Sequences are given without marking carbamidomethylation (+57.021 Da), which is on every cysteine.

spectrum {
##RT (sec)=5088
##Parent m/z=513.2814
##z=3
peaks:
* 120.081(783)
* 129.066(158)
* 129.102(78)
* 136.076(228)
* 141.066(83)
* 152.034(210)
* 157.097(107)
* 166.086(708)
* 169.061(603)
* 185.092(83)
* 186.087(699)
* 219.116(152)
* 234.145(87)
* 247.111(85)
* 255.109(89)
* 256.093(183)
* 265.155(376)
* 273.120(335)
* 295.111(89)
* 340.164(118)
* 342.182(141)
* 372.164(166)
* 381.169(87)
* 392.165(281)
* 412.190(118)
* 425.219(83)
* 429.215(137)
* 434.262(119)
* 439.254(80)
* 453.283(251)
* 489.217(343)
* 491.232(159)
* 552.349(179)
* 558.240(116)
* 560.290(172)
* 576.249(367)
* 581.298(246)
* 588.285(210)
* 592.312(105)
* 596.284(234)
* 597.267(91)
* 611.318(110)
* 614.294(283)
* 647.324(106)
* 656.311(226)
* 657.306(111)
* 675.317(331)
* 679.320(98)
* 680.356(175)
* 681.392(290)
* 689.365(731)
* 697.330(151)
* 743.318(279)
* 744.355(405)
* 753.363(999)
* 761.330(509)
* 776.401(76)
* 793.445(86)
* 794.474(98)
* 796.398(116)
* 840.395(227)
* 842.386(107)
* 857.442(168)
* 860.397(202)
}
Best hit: KNPIVELYM(ox)SLSK [very likely]
Modified residues: oxidation on M9
Chemical formula: C69H116N16O21S
Theoretical neutral mass: 1536.8222 Da
Matched intensity: 16%
Cleavages seen: 7 of 12
Ions assigned: 129.102 [y1-18], 136.076 [Y immonium], 234.145 [y2], 434.262 [y4], 453.283 [b4], 552.349 [b5], 581.298 [y5], 680.356 [y6-64], 681.392 [b6], 744.355 [y6], 793.445 [y7-64], 794.474 [b7], 857.442 [y7]

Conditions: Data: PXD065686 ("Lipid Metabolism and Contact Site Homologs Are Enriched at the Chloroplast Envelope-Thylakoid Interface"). Sample origin: Lathyrus oleraceus. The sample: material: chloroplast membrane fraction; extract: sucrose gradient membrane fraction, in-gel tryptic digest. The protease used was trypsin. Instrument for these spectra: Orbitrap Eclipse.